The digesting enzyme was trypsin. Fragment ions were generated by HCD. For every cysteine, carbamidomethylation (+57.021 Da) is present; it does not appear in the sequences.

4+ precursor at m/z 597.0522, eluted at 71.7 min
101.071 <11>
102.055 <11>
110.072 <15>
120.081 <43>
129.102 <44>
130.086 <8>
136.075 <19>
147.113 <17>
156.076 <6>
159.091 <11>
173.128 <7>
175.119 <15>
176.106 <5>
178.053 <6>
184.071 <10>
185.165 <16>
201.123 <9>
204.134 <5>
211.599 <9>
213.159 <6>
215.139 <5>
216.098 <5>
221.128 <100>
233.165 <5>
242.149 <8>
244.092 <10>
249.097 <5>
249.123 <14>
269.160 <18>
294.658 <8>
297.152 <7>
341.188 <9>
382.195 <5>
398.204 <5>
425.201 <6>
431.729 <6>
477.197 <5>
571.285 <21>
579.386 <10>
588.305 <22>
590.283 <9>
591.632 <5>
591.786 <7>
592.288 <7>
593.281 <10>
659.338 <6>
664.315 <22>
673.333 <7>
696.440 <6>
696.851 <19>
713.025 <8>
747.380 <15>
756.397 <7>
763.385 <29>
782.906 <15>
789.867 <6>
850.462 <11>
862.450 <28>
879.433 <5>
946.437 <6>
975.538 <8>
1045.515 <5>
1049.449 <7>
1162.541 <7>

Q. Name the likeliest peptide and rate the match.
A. TFNENSKPSYELIVVAHDHGK (prob. 99%)

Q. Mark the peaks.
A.
| m/z | ion |
|---|---|
| 221.128 | a2 |
| 129.102 | y1-H2O |
| 120.081 | imm F |
| 763.385 | y7 |
| 862.450 | y8 |
| 664.315 | y6 |
| 136.075 | imm Y |
| 147.113 | y1 |
| 185.165 | internal IV-CO |
| 782.906 | y14++ |
| 110.072 | imm H |
| 249.123 | b2 |
| 102.055 | imm E |
| 244.092 | internal NE |
| 593.281 | y5 |
| 341.188 | y3 |
| 590.283 | internal PSYEL |
| 975.538 | y9 |
| 713.025 | y19+++ |
| 130.086 | y1-NH3 |
| 431.729 | y8++ |
| 213.159 | internal IV |
| 382.195 | y7++ |
| 477.197 | internal PSYE |
| 204.134 | y2 |
| 216.098 | internal NE-CO |

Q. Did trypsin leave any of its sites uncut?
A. No site was missed.